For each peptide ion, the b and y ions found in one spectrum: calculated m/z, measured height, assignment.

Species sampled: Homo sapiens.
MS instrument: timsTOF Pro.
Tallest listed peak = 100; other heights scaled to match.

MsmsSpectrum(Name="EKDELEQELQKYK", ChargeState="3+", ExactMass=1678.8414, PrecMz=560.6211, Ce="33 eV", mz=[438.27,566.33,615.30,654.35,679.41,711.86,744.34,936.51,1001.44,1065.56], intensity=[40.7,7.6,51.7,100.0,28.8,68.7,75.4,15.3,52.5,45.8], assignment=["y3","y4","b5","y10^2","y5","y11^2","b6","y7","b8","y8"])

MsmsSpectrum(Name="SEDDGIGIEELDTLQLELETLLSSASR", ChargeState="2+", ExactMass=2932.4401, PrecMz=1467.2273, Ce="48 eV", mz=[507.25,617.24,733.42,834.47,1158.52], intensity=[55.8,100.0,81.4,45.3,25.6], assignment=["y5","b6","y7","y8","b11"])

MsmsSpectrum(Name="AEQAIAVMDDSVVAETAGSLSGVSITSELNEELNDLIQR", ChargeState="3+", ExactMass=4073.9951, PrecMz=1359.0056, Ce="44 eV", mz=[513.27,683.37,743.38,814.41,1015.52,1159.10,1187.61,1230.57,1243.63,1485.75,1673.83], intensity=[70.8,100.0,39.8,47.6,65.0,68.0,84.5,64.1,34.0,12.6,19.4], assignment=["b5","b7","y12^2","b8","y18^2","y21^2","y22^2","b12","y10","y12","y14"])

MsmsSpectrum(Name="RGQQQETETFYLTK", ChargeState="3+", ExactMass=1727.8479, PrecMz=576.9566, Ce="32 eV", mz=[361.24,414.70,470.25,524.31,598.31,671.38,727.35,772.42,901.47,1002.51,1131.56,1205.55], intensity=[63.8,100.0,36.8,59.2,46.7,30.9,42.1,55.9,50.0,39.5,13.2,41.5], assignment=["y3","b7^2","b4","y4","b5","y5","b6","y6","y7","y8","y9","b10"])

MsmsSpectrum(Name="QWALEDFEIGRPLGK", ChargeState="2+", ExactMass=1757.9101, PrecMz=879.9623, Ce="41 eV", mz=[315.15,627.39,740.48,743.34,869.52,1016.59,1260.66,1373.74], intensity=[100.0,64.4,89.6,95.4,90.8,39.1,39.1,79.3], assignment=["b2","y6","y7","b6","y8","y9","y11","y12"])

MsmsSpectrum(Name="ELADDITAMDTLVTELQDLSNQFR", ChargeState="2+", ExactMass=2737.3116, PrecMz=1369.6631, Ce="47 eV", mz=[322.19,450.25,544.22,564.29,651.32,657.31,758.36,764.40,829.39,879.43,960.43,1007.49,1075.46,1120.57,1176.51,1249.62,1289.59,1350.66,1388.66,1449.73,1489.71,1562.82], intensity=[57.1,90.4,65.5,42.4,39.6,100.0,21.5,52.5,68.4,57.6,96.0,71.2,28.2,36.2,15.3,71.2,31.1,35.0,32.8,20.3,51.4,5.1], assignment=["y2","y3","b5","y4","y5","b6","b7","y6","b8","y7","b9","y8","b10","y9","b11","y10","b12","y11","b13","y12","b14","y13"])

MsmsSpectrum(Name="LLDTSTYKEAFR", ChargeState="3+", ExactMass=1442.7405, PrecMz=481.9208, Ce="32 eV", mz=[393.22,522.27,650.36,813.43,914.47,1001.51,1102.55], intensity=[62.5,89.1,48.4,100.0,38.3,51.6,57.8], assignment=["y3","y4","y5","y6","y7","y8","y9"])

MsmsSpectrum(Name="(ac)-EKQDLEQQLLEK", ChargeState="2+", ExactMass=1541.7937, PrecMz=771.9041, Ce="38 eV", mz=[389.24,428.21,502.32,630.38,656.33,758.44,785.37], intensity=[7.5,89.2,100.0,80.0,22.5,65.0,47.5], assignment=["y3","b3","y4","y5","b5","y6","b6"])

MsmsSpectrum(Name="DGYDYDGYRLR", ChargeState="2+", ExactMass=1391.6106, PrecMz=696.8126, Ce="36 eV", mz=[336.12,444.30,451.15,664.39,729.24,779.42,1057.51,1218.51], intensity=[80.0,100.0,57.7,35.3,77.6,64.7,78.8,64.7], assignment=["b3","y3","b4","y5","b6","y6","y8","b10"])

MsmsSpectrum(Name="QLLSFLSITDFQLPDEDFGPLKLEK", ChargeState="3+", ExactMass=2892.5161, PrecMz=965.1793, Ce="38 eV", mz=[276.16,355.23,389.24,392.75,442.27,517.33,589.33,694.36,702.42,727.47,750.90,784.49,902.53,931.56,996.50,1053.04,1096.56,1253.15,1270.15,1326.69,1387.71], intensity=[39.2,57.5,29.4,51.6,38.6,61.4,100.0,39.9,32.7,24.2,33.3,35.3,59.5,15.0,58.2,54.2,79.7,59.5,30.7,81.1,41.8], assignment=["y2","b3","y3","y7^2","b4","y4","b5","y12^2","b6","y6","y13^2","y7","b8","y8","y17^2","y18^2","y19^2","b22^2","y22^2","y23^2","y12"])